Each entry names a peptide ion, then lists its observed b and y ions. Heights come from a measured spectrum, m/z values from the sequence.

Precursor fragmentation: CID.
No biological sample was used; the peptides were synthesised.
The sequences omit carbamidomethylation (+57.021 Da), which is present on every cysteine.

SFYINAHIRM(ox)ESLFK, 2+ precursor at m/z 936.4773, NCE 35
294.181 9 y2
398.171 22 b3
407.265 15 y3
417.201 5 b7^2
463.742 5 y7^2
494.297 33 y4
511.255 7 b4
520.284 7 y8^2
623.340 7 y5
624.332 5 y10^2
625.298 7 b5
625.311 7 b10^2
681.353 14 y11^2
689.832 18 b11^2
696.335 7 b6
733.348 50 b12^2
737.895 29 y12^2
770.375 6 y6
789.890 73 b13^2
819.427 24 y13^2
833.394 44 b7
863.424 100 b14^2
926.476 66 y7
946.478 28 b8
1039.560 20 y8
1102.579 20 b9
1176.619 28 y9
1247.656 11 y10
1249.615 2 b10
1361.699 14 y11
1378.657 29 b11
1465.689 4 b12
1578.773 19 b13
1637.847 1 y13
1725.842 8 b14

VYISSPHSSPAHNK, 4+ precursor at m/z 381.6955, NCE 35
131.081 1 y2^2
147.113 1 y1
157.089 1 y4^3
199.611 1 y3^2
218.450 1 y6^3
235.130 22 y4^2
247.461 1 y7^3
261.156 1 y2
263.139 14 b2
283.656 1 y5^2
293.147 1 y8^3
325.498 1 y9^3
327.172 1 y6^2
354.509 2 y10^3
370.688 1 y7^2
376.223 1 b3
383.520 1 y11^3
392.703 1 b7^2
398.215 1 y3
421.214 100 y12^3
439.217 2 y8^2
463.255 1 b4
469.252 1 y4
475.569 20 y13^3
479.735 1 b9^2
487.744 6 y9^2
528.261 1 b10^2
531.260 7 y10^2
550.287 1 b5
563.780 1 b11^2
566.305 3 y5
574.776 32 y11^2
631.318 1 y12^2
653.337 1 y6
689.331 1 b13^2
712.849 1 y13^2
740.369 1 y7
877.427 1 y8
974.480 1 y9

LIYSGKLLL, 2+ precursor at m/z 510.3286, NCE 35
227.175 32 b2
245.186 2 y2
331.697 1 b6^2
358.270 1 y3
388.239 1 b7^2
390.239 7 b3
397.245 9 y7^2
444.781 8 b8^2
453.787 2 y8^2
477.271 7 b4
486.365 1 y4
534.292 1 b5
543.386 11 y5
630.419 13 y6
662.387 3 b6
775.471 8 b7
793.482 100 y7
888.555 21 b8
906.566 1 y8

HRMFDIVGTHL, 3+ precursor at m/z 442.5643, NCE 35
132.102 1 y1
147.587 1 b2^2
185.608 3 y3^2
213.108 1 b3^2
214.119 1 y4^2
263.653 4 y5^2
269.161 7 y2
286.642 3 b4^2
294.167 1 b2
320.195 1 y6^2
344.155 100 b5^2
370.208 4 y3
377.708 6 y7^2
400.697 28 b6^2
425.208 11 b3
427.230 42 y4
450.231 6 b7^2
451.243 1 y8^2
478.742 5 b8^2
526.298 27 y5
529.266 12 b9^2
572.276 1 b4
594.813 5 y10^2
597.795 12 b10^2
639.382 11 y6
687.303 11 b5
754.409 2 y7
800.387 12 b6
899.456 1 b7
901.478 1 y8
956.477 1 b8
1032.518 1 y9
1057.525 1 b9

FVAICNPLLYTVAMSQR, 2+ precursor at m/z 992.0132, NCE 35
303.178 2 y2
318.181 4 b3
390.210 22 y3
431.265 4 b4
478.237 4 y8^2
521.250 19 y4
591.296 5 b5
591.321 5 y10^2
592.287 55 y5
691.356 28 y6
705.339 9 b6
776.884 3 y13^2
792.403 62 y7
802.392 2 b7
833.426 15 y14^2
868.945 21 y15^2
915.476 19 b8
918.479 1 y16^2
955.467 100 y8
1028.560 19 b9
1068.551 25 y9
1181.635 7 y10
1191.623 32 b10
1278.688 89 y11
1292.671 7 b11
1392.730 42 y12
1462.776 7 b13
1552.761 55 y13
1593.817 17 b14
1665.845 5 y14
1680.849 4 b15
1808.907 3 b16

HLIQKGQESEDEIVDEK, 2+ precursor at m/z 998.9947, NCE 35
364.234 8 b3
391.182 11 y3
467.759 1 b8^2
490.251 12 y4
492.293 11 b4
603.335 9 y5
620.388 18 b5
633.310 4 b11^2
660.794 2 y11^2
677.409 5 b6
689.304 3 y12^2
697.831 6 b12^2
732.377 27 y6
753.352 8 y13^2
754.373 10 b13^2
803.907 10 b14^2
805.468 15 b7
817.381 4 y14^2
847.404 14 y7
861.421 64 b15^2
873.923 46 y15^2
925.942 23 b16^2
930.465 16 y16^2
934.510 100 b8
976.447 9 y8
1021.543 4 b9
1063.479 27 y9
1150.585 11 b10
1192.522 10 y10
1265.612 33 b11
1320.580 4 y11
1377.602 73 y12
1394.655 11 b12
1505.697 16 y13
1507.739 25 b13
1606.807 29 b14
1633.755 7 y14
1721.834 44 b15
1746.839 22 y15
1850.877 1 b16
1859.923 1 y16